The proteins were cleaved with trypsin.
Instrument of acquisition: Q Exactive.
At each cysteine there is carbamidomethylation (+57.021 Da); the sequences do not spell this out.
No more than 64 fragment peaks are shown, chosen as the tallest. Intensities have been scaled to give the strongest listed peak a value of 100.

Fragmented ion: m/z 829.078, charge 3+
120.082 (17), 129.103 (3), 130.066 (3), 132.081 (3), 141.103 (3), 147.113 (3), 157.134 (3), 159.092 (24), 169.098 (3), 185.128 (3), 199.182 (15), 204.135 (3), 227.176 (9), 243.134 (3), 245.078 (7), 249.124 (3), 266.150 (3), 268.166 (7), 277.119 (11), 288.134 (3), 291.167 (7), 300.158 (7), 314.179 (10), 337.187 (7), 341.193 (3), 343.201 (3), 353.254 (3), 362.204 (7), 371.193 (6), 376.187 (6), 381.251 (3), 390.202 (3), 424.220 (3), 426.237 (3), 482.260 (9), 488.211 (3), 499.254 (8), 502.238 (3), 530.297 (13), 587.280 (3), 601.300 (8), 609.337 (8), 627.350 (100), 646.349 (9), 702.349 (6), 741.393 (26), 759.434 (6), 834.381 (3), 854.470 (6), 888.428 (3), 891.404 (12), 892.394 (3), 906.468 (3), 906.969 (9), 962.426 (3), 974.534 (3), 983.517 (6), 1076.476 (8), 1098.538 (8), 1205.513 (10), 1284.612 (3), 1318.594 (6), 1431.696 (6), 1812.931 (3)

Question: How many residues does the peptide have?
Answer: It has 23 residues.

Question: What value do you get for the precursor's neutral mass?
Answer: From (m/z − 1.00728) × 3 we get 2484.212 Da.

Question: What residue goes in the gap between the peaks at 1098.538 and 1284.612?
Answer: Measured gap 186.074 versus residue mass 186.079: a match to tryptophan (W).

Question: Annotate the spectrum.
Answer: 627.350 -> y7, 741.393 -> y8, 159.092 -> imm W, 530.297 -> y6, 314.179 -> y7(2+), 609.337 -> y7-H2O, 1098.538 -> y11, 601.300 -> b6, 300.158 -> b3, 337.187 -> int. PPAA, 291.167 -> y3, 362.204 -> y4, 245.078 -> int. DE, 854.470 -> y9, 983.517 -> y10, 371.193 -> b4, 702.349 -> b7, 288.134 -> int. TW, 185.128 -> b2, 147.113 -> y1, 243.134 -> int. IE, 169.098 -> int. PA, 1284.612 -> y12, 888.428 -> b8, 204.135 -> y2, 502.238 -> b5, 129.103 -> y1-H2O, 157.134 -> a2, 141.103 -> int. PA-CO, 266.150 -> int. PPA, 424.220 -> int. PPAAS, 343.201 -> a4

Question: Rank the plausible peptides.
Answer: LADAMVTWIEAWDELNPPAASGK (very high)

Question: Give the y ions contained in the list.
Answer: y1, y2, y3, y4, y6, y7, y8, y9, y10, y11 and y12.